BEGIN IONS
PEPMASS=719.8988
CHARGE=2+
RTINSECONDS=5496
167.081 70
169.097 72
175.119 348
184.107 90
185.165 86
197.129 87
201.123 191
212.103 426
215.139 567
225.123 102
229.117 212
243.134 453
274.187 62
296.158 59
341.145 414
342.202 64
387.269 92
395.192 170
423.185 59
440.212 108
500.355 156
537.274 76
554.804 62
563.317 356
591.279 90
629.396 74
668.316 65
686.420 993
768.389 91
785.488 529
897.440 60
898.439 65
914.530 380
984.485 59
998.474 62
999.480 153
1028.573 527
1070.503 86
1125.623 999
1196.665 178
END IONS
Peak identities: 169.097 (int(AP)), 175.119 (y1), 184.107 (int(PN-CO)), 201.123 (int(EV-CO)), 212.103 (int(PN)), 215.139 (a2), 225.123 (b2-H2O), 229.117 (int(EV)), 243.134 (b2), 274.187 (y2), 296.158 (b3-H2O), 341.145 (int(PNE)), 387.269 (y3), 440.212 (int(PNEV)), 500.355 (y4), 554.804 (y10-NH3(2+)), 563.317 (y10(2+)), 629.396 (y5), 686.420 (y6), 785.488 (y7), 914.530 (y8), 1028.573 (y9), 1125.623 (y10), 1196.665 (y11)
Peptide candidates:
  ELAPNEVGEIIVR (99%)
Modified residues: none
Molecular formula: C63H107N17O21
Mass error: +0.2 ppm
Share of listed intensity explained: 85%
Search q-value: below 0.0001
From protein: Long-chain-fatty-acid-CoA ligase (Acyl-CoA synthetase (AMP-forming)/AMP-acid ligase II) (fadD, Q1LK14)
Protein's organism: Cupriavidus metallidurans
Precursor neutral mass: 1437.783 Da
Order taken from the database: E1-L2

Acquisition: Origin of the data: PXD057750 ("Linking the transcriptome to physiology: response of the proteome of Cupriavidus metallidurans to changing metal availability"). Sample organism: Cupriavidus metallidurans CH34. Sample details: medium: Tris-buffered mineral salt medium with sodium gluconate. Digestion protease: trypsin. Setup: Orbitrap Exploris 480, HCD.